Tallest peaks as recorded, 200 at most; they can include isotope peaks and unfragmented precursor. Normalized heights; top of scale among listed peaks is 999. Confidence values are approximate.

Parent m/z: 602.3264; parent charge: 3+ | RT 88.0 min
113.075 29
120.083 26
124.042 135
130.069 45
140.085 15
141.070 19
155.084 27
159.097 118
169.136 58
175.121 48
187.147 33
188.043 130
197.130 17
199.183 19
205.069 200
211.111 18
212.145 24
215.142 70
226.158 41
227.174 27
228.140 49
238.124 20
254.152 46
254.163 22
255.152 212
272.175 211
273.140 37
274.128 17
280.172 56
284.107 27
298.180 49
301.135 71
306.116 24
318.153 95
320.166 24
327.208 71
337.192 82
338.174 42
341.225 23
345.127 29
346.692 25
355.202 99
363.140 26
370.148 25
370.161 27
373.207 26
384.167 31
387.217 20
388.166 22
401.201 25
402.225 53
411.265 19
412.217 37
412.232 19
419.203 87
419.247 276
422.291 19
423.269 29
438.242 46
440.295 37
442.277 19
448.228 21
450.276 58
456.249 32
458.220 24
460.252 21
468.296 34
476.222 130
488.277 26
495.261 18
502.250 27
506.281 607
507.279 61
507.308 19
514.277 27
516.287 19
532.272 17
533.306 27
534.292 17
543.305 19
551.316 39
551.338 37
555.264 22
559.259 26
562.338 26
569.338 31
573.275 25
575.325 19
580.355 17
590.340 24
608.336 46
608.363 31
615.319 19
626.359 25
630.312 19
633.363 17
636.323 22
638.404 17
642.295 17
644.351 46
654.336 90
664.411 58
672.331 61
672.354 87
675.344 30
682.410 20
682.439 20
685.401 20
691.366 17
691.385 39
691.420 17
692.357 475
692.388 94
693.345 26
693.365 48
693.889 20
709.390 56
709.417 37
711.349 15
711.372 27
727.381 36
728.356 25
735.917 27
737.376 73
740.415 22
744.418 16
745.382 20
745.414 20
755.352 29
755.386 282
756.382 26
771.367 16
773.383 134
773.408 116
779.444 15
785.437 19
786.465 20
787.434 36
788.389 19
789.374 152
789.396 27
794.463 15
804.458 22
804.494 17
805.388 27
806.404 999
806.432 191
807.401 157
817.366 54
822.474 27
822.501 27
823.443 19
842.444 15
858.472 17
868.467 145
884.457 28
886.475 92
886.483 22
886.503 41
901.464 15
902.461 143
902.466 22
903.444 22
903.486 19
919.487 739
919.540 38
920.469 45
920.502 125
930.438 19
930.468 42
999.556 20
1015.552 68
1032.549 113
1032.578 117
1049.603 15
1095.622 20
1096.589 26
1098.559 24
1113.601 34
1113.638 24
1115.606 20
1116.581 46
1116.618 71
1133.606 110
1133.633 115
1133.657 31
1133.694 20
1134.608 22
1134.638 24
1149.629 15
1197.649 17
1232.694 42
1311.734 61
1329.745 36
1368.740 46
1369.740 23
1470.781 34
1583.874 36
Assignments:
* 175.12 = y1 +R
* 272.18 = y2 +P
* 419.25 = y3 +F
* 506.28 = y4 +S
* 692.36 = y5 +W
* 806.40 = y6 +N
* 919.49 = y7 +L
* 460.25 = y7++
* 1032.55 = y8 +I
* 1133.61 = y9 +T
* 1232.69 = y10 +V
* 1329.75 = y11 +P
* 693.89 = y12++ +G
* 744.42 = y13++ +T
* 205.07 = b2 +GM[+15.9949]
* 318.15 = b3 +L
* 419.20 = b4 +T
* 476.22 = b5 +G
* 573.28 = b6 +P
* 672.33 = b7 +V
* 773.38 = b8 +T
* 886.48 = b9 +I
* 999.56 = b10 +L
* 1113.60 = b11 +N
* 254.16 = y2-H2O
* 255.15 = y2-NH3
* 402.23 = y3-NH3
* 675.34 = y5-NH3
* 338.17 = y5-NH3++
* 788.39 = y6-H2O
* 789.37 = y6-NH3
* 901.46 = y7-H2O
* 902.46 = y7-NH3
* 1015.55 = y8-NH3
* 1115.61 = y9-H2O
* 1116.58 = y9-NH3
* 608.34 = y10-NH3++
* 1311.73 = y11-H2O
* 1368.74 = y12-H2O
* 1470.78 = y13-NH3
* 1583.87 = y14-NH3
* 254.15 = b3-CH4SO
* 355.20 = b4-CH4SO
* 458.22 = b5-H2O
* 555.26 = b6-H2O
* 654.34 = b7-H2O
* 709.39 = b8-CH4SO
* 755.39 = b8-H2O
* 822.47 = b9-CH4SO
* 868.47 = b9-H2O
* 1049.60 = b11-CH4SO
* 1096.59 = b11-NH3
* 448.23 = a5
* 644.35 = a7
* 155.08 = internal-GP
* 169.14 = internal-PV-CO
* 187.15 = internal-LT-CO
* 197.13 = internal-PV
* 215.14 = internal-LT
* 298.18 = internal-PVT
* 341.23 = internal-ILN
* 388.17 = internal-NWS
* 411.27 = internal-PVTI
* 120.08 = F immonium
* 693.37 = y5 M+1
* 756.38 = b8-H2O M+1
* 807.40 = y6 M+1
* 1369.74 = y12-H2O M+1
ID: GM[+15.9949]LTGPVTILNWSFPR (confidence 0.99)
Modifications: oxidation on M2 | Formula: C83H129N21O22S | Calculated monoisotopic mass: 1803.9342 Da | Share of listed intensity explained: 61% | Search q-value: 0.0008 | Protein match: 5-methyltetrahydropteroyltriglutamate--homocysteine S-methyltransferase (CHLRE_03g180750v5, A8JH37) | Species: Chlamydomonas reinhardtii | Residues whose order the peaks leave open: G1-M2

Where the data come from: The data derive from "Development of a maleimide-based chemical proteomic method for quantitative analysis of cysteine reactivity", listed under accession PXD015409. The sample material stems from Chlamydomonas reinhardtii. Sample details: strain: CC-2895 6145c mt-; genotype: wild type; material: cells; medium: Tris-acetate-phosphate (TAP); time: mid-log phase; treatment: N-propargylmaleimide labelling. The proteins had been digested by trypsin. Run on TripleTOF 5600.